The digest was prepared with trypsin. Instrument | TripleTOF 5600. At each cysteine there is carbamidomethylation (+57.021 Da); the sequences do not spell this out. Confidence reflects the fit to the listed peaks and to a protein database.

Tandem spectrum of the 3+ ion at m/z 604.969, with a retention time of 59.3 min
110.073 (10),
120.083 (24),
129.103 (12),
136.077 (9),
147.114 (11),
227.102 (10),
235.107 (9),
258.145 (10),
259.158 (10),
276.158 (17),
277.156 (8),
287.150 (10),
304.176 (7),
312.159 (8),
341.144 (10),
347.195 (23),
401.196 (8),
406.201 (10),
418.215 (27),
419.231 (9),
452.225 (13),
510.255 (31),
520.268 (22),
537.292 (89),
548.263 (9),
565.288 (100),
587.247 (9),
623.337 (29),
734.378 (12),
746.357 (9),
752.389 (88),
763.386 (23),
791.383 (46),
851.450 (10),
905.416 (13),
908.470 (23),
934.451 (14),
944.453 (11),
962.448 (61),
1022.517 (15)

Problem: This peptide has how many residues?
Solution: Length: 15 residues.

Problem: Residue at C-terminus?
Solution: Lysine [K].

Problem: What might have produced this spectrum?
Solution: RFNFPENGVELYAEK [very strong, 99%]

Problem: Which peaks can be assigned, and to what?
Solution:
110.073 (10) unknown,
120.083 (24) immonium F,
129.103 (12) y(1)-H2O,
136.077 (9) immonium Y,
147.114 (11) y(1),
227.102 (10) int PE,
235.107 (9) int YA,
258.145 (10) y(2)-H2O,
259.158 (10) unknown,
276.158 (17) y(2),
277.156 (8) int LY,
287.150 (10) b(2)-NH3,
304.176 (7) b(2),
312.159 (8) unknown,
341.144 (10) int PEN,
347.195 (23) y(3),
401.196 (8) b(3)-NH3,
406.201 (10) unknown,
418.215 (27) b(3),
419.231 (9) unknown,
452.225 (13) unknown,
510.255 (31) y(4),
520.268 (22) unknown,
537.292 (89) a(4),
548.263 (9) b(4)-NH3,
565.288 (100) b(4),
587.247 (9) unknown,
623.337 (29) y(5),
734.378 (12) y(6)-H2O,
746.357 (9) y(13)-H2O(2+),
752.389 (88) y(6),
763.386 (23) a(6),
791.383 (46) b(6),
851.450 (10) y(7),
905.416 (13) b(7),
908.470 (23) y(8),
934.451 (14) a(8),
944.453 (11) unknown,
962.448 (61) b(8),
1022.517 (15) y(9)

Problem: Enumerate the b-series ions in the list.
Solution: b2, b3, b4, b6, b7 and b8.